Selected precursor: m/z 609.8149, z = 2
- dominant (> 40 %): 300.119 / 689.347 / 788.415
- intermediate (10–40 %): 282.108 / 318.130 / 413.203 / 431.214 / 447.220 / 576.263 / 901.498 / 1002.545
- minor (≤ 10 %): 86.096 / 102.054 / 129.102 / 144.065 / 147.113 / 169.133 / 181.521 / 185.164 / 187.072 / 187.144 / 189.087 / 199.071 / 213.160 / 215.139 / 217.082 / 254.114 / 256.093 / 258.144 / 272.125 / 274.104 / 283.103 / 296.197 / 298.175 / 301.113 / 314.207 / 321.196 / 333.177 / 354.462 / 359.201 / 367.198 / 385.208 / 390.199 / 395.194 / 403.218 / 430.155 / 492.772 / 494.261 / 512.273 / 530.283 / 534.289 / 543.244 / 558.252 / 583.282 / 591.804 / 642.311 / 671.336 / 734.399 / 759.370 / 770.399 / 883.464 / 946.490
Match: DTTLVIEGGGEK
Confidence: 0.99
Runners-up: none
Calculated monoisotopic mass: 1217.6139 Da | Precursor error: +1.1 ppm | Share of listed intensity explained: 88% | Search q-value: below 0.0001 | Taxon: Toxoplasma gondii | Order taken from the database: D1-T2, G10-E11
Assigned peaks: imm L/I (86.096) | imm E (102.054) | y1-H2O (129.102) | y1 (147.113) | internal LV-CO (185.164) | internal EG (187.072) | internal TL-CO (187.144) | a2 (189.087) | b2-H2O (199.071) | internal LV (213.160) | internal TL (215.139) | b2 (217.082) | y2-H2O (258.144) | internal TLV-H2O (296.197) | b3-H2O (300.119) | internal EGGG (301.113) | internal TLV (314.207) | b3 (318.130) | y3 (333.177) | y4 (390.199) | a4 (403.218) | b4-H2O (413.203) | b4 (431.214) | y5 (447.220) | y10-H2O²⁺ (492.772) | b5-H2O (512.273) | b5 (530.283) | y6-H2O (558.252) | y6 (576.263) | y7-H2O (671.336) | y7 (689.347) | y8-H2O (770.399) | y8 (788.415) | y9 (901.498) | y10 (1002.545)

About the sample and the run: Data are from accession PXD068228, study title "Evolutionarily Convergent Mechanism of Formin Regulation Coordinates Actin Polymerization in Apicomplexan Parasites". The sample was taken from Toxoplasma gondii ME49. Recorded for this sample: strain: ME49; extract: in-gel tryptic digest. Proteins were proteolysed with trypsin. Tandem mass spectra were obtained on Orbitrap Eclipse.